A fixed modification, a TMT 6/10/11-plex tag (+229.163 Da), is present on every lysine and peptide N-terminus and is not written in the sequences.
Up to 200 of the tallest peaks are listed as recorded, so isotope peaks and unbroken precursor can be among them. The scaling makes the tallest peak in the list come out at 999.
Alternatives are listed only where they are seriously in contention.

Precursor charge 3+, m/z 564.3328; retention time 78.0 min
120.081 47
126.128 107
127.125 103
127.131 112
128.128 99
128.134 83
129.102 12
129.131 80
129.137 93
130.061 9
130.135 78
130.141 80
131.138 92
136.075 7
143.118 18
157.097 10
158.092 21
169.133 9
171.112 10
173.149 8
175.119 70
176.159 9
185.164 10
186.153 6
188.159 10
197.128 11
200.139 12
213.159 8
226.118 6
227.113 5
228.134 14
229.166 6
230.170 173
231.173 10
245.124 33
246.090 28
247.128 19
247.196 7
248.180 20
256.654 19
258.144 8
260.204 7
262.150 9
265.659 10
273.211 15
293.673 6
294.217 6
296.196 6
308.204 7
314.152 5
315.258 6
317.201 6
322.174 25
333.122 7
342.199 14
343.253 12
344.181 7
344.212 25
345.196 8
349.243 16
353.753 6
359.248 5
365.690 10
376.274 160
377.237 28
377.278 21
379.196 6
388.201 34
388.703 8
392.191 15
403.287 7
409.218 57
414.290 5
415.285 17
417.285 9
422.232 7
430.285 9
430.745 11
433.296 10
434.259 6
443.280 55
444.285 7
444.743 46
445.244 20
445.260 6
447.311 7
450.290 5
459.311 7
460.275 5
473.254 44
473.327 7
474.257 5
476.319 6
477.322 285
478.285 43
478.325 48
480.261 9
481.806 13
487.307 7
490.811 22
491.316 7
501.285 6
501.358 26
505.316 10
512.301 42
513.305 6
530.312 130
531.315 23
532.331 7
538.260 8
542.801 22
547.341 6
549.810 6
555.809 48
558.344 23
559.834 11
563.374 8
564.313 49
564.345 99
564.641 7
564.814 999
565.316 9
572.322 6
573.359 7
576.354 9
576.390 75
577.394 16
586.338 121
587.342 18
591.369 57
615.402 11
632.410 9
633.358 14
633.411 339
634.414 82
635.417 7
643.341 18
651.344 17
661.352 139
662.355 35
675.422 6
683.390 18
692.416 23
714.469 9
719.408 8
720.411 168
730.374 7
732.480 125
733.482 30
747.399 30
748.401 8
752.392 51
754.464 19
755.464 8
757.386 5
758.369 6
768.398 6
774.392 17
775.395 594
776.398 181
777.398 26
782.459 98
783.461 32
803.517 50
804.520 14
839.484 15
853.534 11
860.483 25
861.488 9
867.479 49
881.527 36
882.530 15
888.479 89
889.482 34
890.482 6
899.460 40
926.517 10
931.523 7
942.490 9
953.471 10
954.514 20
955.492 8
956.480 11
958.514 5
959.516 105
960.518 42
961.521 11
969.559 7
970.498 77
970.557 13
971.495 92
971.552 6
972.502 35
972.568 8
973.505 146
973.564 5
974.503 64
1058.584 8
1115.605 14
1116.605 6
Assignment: NVSMNIAVGVTK
Reliability: 0.99
Mods: only the fixed ones | Calculated monoisotopic mass: 1689.9853 Da | Intensity explained: 53% | Backbone bonds with an ion: 11 of 11 | Stretches of unproven order: none
Labelled peaks:
  376.27 y1+
  477.32 y2+
  576.39 y3+
  633.41 y4+
  732.48 y5+
  803.52 y6+
  344.21 b1+
  443.28 b2+
  530.31 b3+
  661.35 b4+
  775.40 b5+
  888.48 b6+
  959.52 b7+
  1058.58 b8+
  1115.61 b9+
  359.25 y1-NH3+
  459.31 y2-H2O+
  615.40 y4-H2O+
  308.20 y4-H2O++
  714.47 y5-H2O+
  450.29 y7-NH3++
  512.30 b3-H2O+
  643.34 b4-H2O+
  757.39 b5-H2O+
  758.37 b5-NH3+
  942.49 b7-NH3+
  415.29 a2+
  633.36 a4+
  747.40 a5+
  860.48 a6+
  931.52 a7+
  129.10 int. VG-CO
  143.12 int. AV-CO
  157.10 int. VG
  171.11 int. AV
  200.14 int. NI-CO
  228.13 int. NI
  246.09 int. MN
  258.14 int. GVT
  333.12 int. SMN
  230.17 intact tag
  126.13 reporter ion
  127.13 reporter ion
  127.13 reporter ion
  128.13 reporter ion
  128.13 reporter ion
  129.13 reporter ion
  129.14 reporter ion
  130.14 reporter ion
  130.14 reporter ion
  131.14 reporter ion
  231.17 intact tag isotope
  377.28 y1+ isotope
  444.29 b2+ isotope
  478.33 y2+ isotope
  513.31 b3-H2O+ isotope
  531.32 b3+ isotope
  577.39 y3+ isotope
  634.41 y4+ isotope
  635.42 y4+ 2nd isotope
  662.36 b4+ isotope
  733.48 y5+ isotope
  748.40 a5+ isotope
  776.40 b5+ isotope
  777.40 b5+ 2nd isotope
  804.52 y6+ isotope
  861.49 a6+ isotope
  889.48 b6+ isotope
  890.48 b6+ 2nd isotope
  960.52 b7+ isotope
  961.52 b7+ 2nd isotope
  1116.61 b9+ isotope

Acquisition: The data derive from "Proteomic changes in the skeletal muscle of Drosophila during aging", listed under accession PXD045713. Sample origin: Drosophila melanogaster. Conditions of this sample: run type: fraction series; strain: w1118; material: thorax (skeletal muscle), male; mixed conditions: age 1 week and 8 weeks; fraction: 5. Proteolytic enzyme: trypsin. Precursors were fragmented using HCD; instrument: Orbitrap Fusion.